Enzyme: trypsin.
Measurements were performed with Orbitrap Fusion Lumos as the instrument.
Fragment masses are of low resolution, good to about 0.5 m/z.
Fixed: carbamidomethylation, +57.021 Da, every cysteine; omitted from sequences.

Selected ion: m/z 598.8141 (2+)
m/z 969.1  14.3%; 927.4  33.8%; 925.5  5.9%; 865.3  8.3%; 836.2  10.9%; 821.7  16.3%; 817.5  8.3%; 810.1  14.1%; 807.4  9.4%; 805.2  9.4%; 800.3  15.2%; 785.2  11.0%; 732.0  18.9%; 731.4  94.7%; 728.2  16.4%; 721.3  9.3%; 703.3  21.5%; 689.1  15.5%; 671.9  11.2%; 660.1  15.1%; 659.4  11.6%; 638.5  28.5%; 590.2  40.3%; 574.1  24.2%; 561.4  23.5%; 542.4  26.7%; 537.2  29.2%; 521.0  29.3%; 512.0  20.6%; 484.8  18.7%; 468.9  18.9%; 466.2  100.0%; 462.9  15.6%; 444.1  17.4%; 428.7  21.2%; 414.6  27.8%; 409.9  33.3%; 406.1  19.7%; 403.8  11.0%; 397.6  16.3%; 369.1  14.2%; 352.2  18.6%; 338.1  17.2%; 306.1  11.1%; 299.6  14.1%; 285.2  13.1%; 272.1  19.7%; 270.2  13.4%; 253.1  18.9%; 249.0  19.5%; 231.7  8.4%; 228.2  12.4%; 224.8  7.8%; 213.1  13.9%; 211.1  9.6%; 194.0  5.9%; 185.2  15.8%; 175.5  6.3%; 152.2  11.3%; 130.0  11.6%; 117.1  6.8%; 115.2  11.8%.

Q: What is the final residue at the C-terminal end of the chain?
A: R, arginine.

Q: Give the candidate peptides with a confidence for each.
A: IRECTAPPPR (confident)

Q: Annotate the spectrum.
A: y4 466.2, b6 731.4, precursor-H2O++ 590.2, y8 927.4, y5 537.2, a6 703.3, y2 272.1, b2-NH3 253.1, y3-NH3 352.2, y3 369.1, b2 270.2, b8 925.5

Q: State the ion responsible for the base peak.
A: m/z 466.2 represents y4, namely the last 4 residues (PPPR), charge 1+.

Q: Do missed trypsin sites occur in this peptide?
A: Yes, 1: after R2.

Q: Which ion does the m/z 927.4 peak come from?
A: m/z 927.4 = y8; the last 8 residues (ECTAPPPR), charge 1+.

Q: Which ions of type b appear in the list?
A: b2, b6 and b8.